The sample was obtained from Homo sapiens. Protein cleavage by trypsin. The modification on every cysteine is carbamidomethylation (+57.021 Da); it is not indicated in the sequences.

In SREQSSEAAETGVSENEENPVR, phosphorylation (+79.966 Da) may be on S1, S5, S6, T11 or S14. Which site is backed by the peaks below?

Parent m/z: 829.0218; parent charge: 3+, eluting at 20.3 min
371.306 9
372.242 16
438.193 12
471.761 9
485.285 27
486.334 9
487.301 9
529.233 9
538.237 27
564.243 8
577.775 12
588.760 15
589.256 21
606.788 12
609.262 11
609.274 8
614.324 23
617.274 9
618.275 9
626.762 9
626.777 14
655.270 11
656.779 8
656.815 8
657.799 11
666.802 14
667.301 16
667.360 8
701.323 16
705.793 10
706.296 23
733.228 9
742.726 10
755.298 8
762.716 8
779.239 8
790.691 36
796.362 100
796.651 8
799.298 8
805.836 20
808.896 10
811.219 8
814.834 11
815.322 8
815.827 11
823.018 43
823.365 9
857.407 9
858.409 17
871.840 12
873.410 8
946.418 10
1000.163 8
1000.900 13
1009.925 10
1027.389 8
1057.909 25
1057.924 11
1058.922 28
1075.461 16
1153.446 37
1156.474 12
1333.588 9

The modification lies on S14, hence SREQSSEAAETGVS[Phospho]ENEENPVR. The evidence from b11^2 at 588.760, b13^2 at 666.802 and y9 at 1153.446 fits S14 and not T11. The evidence from b10^2 at 538.237, b10 at 1075.461 and y9 at 1153.446 fits S14 and not S6. A fit to b10^2 at 538.237, b10 at 1075.461 and y9 at 1153.446 is obtained with S14 and not with S5.

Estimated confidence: confident, 99%
Assigned peaks: {"796.362": "p-H3PO4^3", "823.018": "p-H2O^3", "1153.446": "y9", "485.285": "y4", "538.237": "b10^2", "1057.909": "b19^2", "614.324": "y5", "805.836": "y14^2", "1075.461": "b10", "701.323": "b14-H3PO4^2", "667.301": "b13^2 isotope", "588.760": "b11^2", "666.802": "b13^2", "1000.900": "b18^2", "871.840": "b16^2", "577.775": "y10-H3PO4^2", "438.193": "b8^2", "814.834": "b15^2", "657.799": "b13-H2O^2", "655.270": "y11^2", "705.793": "y12^2", "946.418": "b9", "857.407": "y7", "617.274": "b12^2", "626.762": "y10^2", "529.233": "b10-H2O^2", "656.815": "y12-H3PO4^2"}